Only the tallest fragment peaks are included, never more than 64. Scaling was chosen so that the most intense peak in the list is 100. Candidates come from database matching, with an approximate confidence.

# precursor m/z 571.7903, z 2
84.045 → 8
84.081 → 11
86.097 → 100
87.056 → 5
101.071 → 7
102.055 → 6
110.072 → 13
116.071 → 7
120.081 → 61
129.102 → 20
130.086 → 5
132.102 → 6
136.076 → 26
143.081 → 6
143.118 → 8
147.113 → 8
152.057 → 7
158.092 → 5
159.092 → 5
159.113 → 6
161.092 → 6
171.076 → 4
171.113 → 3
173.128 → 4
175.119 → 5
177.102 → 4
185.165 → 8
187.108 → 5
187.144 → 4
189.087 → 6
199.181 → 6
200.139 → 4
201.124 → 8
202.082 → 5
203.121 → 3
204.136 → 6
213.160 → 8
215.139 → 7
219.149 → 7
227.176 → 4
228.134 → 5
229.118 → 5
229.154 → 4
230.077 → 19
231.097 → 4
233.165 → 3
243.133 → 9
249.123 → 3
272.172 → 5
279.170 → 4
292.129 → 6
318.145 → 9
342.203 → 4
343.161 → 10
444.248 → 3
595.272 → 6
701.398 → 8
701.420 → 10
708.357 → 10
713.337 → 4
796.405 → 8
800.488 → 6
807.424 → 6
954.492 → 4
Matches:
* STFVLDE(+57.02)FK: tentative
* STFVLD(+57.02)EFK: speculative
Localization is not certain.
Neutral mass: 1141.566 Da
Fragment ions (best match):
84.045 → 8 <?>
84.081 → 11 <imm. K-NH3>
86.097 → 100 <imm. L/I>
87.056 → 5 <?>
101.071 → 7 <?>
102.055 → 6 <?>
110.072 → 13 <?>
116.071 → 7 <?>
120.081 → 61 <imm. F>
129.102 → 20 <y1-H2O>
130.086 → 5 <y1-NH3>
132.102 → 6 <?>
136.076 → 26 <?>
143.081 → 6 <?>
143.118 → 8 <?>
147.113 → 8 <y1>
152.057 → 7 <?>
158.092 → 5 <?>
159.092 → 5 <?>
159.113 → 6 <?>
161.092 → 6 <a2>
171.076 → 4 <b2-H2O>
171.113 → 3 <?>
173.128 → 4 <?>
175.119 → 5 <?>
177.102 → 4 <?>
185.165 → 8 <?>
187.108 → 5 <?>
187.144 → 4 <?>
189.087 → 6 <b2>
199.181 → 6 <?>
200.139 → 4 <?>
201.124 → 8 <?>
202.082 → 5 <?>
203.121 → 3 <?>
204.136 → 6 <?>
213.160 → 8 <?>
215.139 → 7 <?>
219.149 → 7 <?>
227.176 → 4 <?>
228.134 → 5 <?>
229.118 → 5 <?>
229.154 → 4 <?>
230.077 → 19 <?>
231.097 → 4 <?>
233.165 → 3 <?>
243.133 → 9 <?>
249.123 → 3 <?>
272.172 → 5 <?>
279.170 → 4 <?>
292.129 → 6 <?>
318.145 → 9 <b3-H2O>
342.203 → 4 <?>
343.161 → 10 <?>
444.248 → 3 <?>
595.272 → 6 <y4>
701.398 → 8 <?>
701.420 → 10 <?>
708.357 → 10 <y5>
713.337 → 4 <?>
796.405 → 8 <?>
800.488 → 6 <?>
807.424 → 6 <y6>
954.492 → 4 <y7>

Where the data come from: The sample derives from Mus musculus. Experimental condition: strain: NOD; material: pancreatic islets. Protease for the digest: trypsin. Instrument for these spectra: timsTOF. Note that fragments of known charge are reported as if singly charged.